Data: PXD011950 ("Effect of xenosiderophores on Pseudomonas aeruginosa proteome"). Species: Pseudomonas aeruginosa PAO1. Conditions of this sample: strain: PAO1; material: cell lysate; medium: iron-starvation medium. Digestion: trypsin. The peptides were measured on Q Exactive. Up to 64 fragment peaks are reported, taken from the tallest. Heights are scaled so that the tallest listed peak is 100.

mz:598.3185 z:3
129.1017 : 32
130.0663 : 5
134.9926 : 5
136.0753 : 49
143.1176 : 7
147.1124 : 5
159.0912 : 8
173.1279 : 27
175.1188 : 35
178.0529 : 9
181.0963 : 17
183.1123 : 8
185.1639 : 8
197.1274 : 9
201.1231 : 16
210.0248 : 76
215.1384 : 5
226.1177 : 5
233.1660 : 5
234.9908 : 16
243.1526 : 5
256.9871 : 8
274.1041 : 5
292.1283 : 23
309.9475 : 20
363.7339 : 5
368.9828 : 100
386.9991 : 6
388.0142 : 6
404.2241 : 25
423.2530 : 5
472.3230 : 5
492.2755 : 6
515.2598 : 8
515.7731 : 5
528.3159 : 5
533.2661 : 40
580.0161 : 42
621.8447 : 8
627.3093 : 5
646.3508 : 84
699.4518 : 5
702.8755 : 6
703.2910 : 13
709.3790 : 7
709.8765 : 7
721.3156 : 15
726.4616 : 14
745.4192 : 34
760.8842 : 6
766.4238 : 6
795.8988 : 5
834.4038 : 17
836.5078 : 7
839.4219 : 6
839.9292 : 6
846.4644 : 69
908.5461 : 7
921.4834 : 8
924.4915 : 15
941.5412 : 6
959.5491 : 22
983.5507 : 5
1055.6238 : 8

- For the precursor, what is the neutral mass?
  Take the m/z, subtract 1.00728, multiply what remains by 3, and you get 1791.934 Da.

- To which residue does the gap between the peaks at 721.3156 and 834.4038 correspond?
  The gap amounts to 113.0882; the matching residue is leucine or isoleucine (L/I) at residue mass 113.0841.

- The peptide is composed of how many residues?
  Residues: 16.

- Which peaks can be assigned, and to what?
  136.0753 imm Y, 173.1279 internal TV-CO, 175.1188 y1, 183.1123 internal TV-H2O, 197.1274 internal TL-H2O, 201.1231 internal TV, 215.1384 internal TL, 292.1283 b2, 404.2241 y3, 515.2598 y4-H2O, 533.2661 y4, 646.3508 y5, 721.3156 b7, 745.4192 y6, 834.4038 b8, 846.4644 y7, 941.5412 y8-H2O, 959.5491 y8

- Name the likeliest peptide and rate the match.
  YQAGAETLLTVLETQR [99%]

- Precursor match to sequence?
  We calculate m/z 598.3195, so the error is -1.7 ppm.

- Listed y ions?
  y1, y3, y4, y5, y6, y7 and y8.